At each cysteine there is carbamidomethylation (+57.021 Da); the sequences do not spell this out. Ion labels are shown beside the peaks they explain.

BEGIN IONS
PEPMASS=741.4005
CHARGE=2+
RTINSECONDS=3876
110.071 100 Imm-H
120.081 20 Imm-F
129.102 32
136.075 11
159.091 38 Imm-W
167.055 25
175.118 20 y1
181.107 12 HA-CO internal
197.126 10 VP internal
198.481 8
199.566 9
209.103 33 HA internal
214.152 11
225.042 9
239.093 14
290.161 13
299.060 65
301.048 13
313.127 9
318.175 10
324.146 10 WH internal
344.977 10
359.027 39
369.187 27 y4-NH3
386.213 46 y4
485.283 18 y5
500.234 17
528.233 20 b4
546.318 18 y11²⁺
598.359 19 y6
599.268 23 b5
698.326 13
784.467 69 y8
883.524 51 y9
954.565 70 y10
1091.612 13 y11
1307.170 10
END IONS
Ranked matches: {"FGWHAVSVIVPGGR": "very strong"}
Modified residues: none | Theoretical neutral mass: 1480.7939 Da | Precursor error: -5.0 ppm | Explained intensity: 66% | Bonds covered: 8 of 13 | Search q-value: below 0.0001 | Protein match: IrrE N-terminal-like domain-containing protein (NITMOv2_2936, A0A0K2GEG0) | Taxon: Nitrospira moscoviensis | Residues whose order the peaks leave open: F1-W3, S7-V8, P11-G13

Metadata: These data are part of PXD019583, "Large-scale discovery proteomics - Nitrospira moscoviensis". In terms of species, the sample is from Nitrospira moscoviensis. Sample conditions: run type: fraction series; strain: M-1; genome: NZ_CP011801.1; material: cells; medium: NOB mineral salts medium with nitrite; setting: membrane bioreactor, steady state; extract: soluble protein fraction, high pH reversed-phase fractionated; fraction: high pH fraction 8. The proteins had been digested by trypsin. Tandem mass spectra were obtained on Q Exactive.